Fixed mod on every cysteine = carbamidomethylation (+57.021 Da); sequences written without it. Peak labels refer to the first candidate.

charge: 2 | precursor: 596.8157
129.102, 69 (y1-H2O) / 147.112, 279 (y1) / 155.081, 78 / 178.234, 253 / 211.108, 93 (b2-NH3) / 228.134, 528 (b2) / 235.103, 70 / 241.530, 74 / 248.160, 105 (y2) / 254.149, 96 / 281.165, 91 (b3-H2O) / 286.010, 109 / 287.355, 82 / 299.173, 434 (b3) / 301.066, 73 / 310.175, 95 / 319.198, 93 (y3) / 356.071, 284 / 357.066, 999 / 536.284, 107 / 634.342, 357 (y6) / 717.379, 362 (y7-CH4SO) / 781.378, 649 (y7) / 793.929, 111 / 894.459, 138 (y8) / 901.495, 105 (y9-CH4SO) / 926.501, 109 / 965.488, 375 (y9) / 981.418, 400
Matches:
#1 LNALM(ox)SEVATK	near certain, 99%
Modifications: oxidation on M5
Monoisotopic mass: 1191.6169 Da
Mass error: -0.1 ppm
Backbone bonds with an ion: 7 of 10
Protein's organism: Trichoplusia ni
Observed mass: 1191.617 Da

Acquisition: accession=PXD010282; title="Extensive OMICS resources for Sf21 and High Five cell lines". Organisms in this study: Spodoptera frugiperda and Trichoplusia ni. enzyme=trypsin. Charge deconvolution was applied to those fragments whose charge was readable.